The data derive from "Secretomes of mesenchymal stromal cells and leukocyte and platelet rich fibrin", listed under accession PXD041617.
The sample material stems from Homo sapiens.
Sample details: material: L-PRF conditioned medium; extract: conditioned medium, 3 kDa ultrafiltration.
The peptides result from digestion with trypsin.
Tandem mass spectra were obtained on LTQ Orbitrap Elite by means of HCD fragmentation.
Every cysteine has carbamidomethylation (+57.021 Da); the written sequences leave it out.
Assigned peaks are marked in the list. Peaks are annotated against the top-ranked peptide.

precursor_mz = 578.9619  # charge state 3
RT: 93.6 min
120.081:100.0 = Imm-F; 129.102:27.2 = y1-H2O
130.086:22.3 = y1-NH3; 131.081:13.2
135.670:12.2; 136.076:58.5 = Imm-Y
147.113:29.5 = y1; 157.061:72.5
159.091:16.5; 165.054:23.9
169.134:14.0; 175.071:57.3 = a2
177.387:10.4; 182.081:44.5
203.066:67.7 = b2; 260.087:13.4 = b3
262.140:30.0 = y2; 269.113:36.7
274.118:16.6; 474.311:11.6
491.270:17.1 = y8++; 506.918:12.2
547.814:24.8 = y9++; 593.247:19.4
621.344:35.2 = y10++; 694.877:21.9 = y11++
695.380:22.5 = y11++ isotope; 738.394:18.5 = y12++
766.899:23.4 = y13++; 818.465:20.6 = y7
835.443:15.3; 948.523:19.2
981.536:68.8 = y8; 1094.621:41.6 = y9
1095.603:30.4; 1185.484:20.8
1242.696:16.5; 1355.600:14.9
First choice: SDGSFFLYSRLTVDK, probability 0.99
Chemical formula: C79H119N19O25; Error: +0.8 ppm; Share of listed intensity explained: 62%; Cleavages seen: 9 of 14; Protein's organism: Homo sapiens; Precursor neutral mass: 1733.864 Da